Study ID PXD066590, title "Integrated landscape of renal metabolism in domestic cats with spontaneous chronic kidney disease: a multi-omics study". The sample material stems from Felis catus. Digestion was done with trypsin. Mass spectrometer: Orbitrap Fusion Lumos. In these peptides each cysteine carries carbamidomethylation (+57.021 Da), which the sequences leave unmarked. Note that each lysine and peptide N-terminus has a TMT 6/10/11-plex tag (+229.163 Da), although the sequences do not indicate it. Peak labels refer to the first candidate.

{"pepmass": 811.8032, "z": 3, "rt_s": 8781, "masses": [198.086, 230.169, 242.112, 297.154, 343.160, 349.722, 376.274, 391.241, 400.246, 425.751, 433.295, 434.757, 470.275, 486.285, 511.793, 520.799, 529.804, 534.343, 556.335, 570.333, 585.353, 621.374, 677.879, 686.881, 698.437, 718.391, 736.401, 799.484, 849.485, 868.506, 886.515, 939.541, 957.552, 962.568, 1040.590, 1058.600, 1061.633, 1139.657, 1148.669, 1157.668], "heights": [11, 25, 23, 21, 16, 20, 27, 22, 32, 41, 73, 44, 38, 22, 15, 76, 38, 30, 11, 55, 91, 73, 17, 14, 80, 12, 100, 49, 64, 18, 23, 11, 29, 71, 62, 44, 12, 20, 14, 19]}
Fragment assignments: 230.17 is tag ion | 376.27 is y1 | 433.30 is y2 | 486.29 is b4 | 534.34 is y3 | 585.35 is b5 | 621.37 is y4 | 698.44 is b6 | 718.39 is y5-H2O | 736.40 is y5 | 799.48 is b7 | 849.49 is y6 | 868.51 is b8-H2O | 886.52 is b8 | 939.54 is b9-H2O | 957.55 is b9 | 962.57 is y7 | 1040.59 is b10-H2O | 1058.60 is b10 | 1061.63 is y8 | 1139.66 is b11-H2O | 1148.67 is y9 | 1157.67 is b11
Proposed sequence: AGGAVLTSATVQSVLLDSTGK
Estimated probability: 99%
PTMs: only the fixed ones | Calculated monoisotopic mass: 2432.3892 Da | Mass error: -0.6 ppm | Explained intensity: 66% | Bonds covered: 17 of 20 | Protein: All-trans-retinol 13,14-reductase (RETSAT, A0ABI7W0M5) | Residues: 313-333 | Observed mass: 2432.388 Da